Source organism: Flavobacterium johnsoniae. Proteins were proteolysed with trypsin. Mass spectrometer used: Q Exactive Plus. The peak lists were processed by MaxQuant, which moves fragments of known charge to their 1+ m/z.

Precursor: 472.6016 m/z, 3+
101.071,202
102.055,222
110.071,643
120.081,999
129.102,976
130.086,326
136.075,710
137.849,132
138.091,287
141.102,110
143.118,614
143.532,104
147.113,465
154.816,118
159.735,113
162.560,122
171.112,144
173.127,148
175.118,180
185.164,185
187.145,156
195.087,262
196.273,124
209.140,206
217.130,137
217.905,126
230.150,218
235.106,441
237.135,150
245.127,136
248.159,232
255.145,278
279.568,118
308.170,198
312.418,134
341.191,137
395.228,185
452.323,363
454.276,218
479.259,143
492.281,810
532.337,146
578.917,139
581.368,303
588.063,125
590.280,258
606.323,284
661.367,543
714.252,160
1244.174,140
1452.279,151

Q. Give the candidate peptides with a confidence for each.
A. KPLIETQNPFTK
Probability correct: 0.99

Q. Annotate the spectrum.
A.
* 101.071 = immonium Q
* 102.055 = immonium E
* 120.081 = immonium F
* 129.102 = y1-18
* 130.086 = y1-17
* 147.113 = y1
* 230.150 = y2-18
* 248.159 = y2
* 395.228 = y3
* 452.323 = b4
* 492.281 = y4
* 581.368 = b5
* 606.323 = y5